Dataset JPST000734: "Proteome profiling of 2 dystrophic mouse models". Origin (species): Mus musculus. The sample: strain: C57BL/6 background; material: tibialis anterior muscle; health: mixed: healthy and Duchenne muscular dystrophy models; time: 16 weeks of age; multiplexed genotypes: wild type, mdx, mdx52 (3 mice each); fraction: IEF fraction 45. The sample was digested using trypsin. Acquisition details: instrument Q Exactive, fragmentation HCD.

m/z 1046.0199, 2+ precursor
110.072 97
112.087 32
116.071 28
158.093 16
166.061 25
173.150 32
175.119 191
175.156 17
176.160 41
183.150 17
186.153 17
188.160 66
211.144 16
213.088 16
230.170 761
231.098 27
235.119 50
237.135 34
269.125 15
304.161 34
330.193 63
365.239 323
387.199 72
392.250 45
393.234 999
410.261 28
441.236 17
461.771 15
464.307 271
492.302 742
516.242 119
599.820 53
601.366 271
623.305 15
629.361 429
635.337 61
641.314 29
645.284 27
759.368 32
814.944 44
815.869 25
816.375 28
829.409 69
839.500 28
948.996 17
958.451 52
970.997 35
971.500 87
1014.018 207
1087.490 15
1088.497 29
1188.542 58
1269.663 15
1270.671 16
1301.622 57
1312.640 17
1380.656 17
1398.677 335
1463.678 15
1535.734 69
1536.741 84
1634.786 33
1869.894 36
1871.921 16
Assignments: 175.119: y1, 304.161: y2, 393.234: b1, 492.302: b2, 629.361: b3, 839.500: b5, 599.820: b8^2, 1269.663: b9, 635.337: b9^2, 158.093: y1-17, 387.199: y3-64, 516.242: y4-64, 645.284: y5-64, 829.409: y7-64, 958.451: y8-64, 1087.490: y9-64, 1188.542: y10-64, 1301.622: y11-64, 1398.677: y12-64, 1535.734: y13-64, 365.239: a1, 464.307: a2, 601.366: a3, 1014.018: prec-64^2, 183.150: int(PL-28), 211.144: int(PL), 213.088: int(TE-18), 231.098: int(TE), 235.119: int(HP), 237.135: int(VH), 441.236: int(PLTE), 641.314: int(PLTEEA), 110.072: imm(H), 112.087: imm(R-17), 230.170: tag ion, 1270.671: b9 iso1, 1536.741: y13-64 iso1
Proposed peptides:
* (+229.16)-YVHPLTEEAIEEM(+15.99)ER | very strong, 99%
Formula: C88[13C]4H144N21[15N]O31S | Calculated mass: 2090.0193 Da | Precursor mass error: +2.8 ppm | Intensity explained: 87% | Source protein: Ferrochelatase, mitochondrial (Fech, P22315) | Protein positions: 164-178 | Taxon: Mus musculus | Observed mass: 2090.025 Da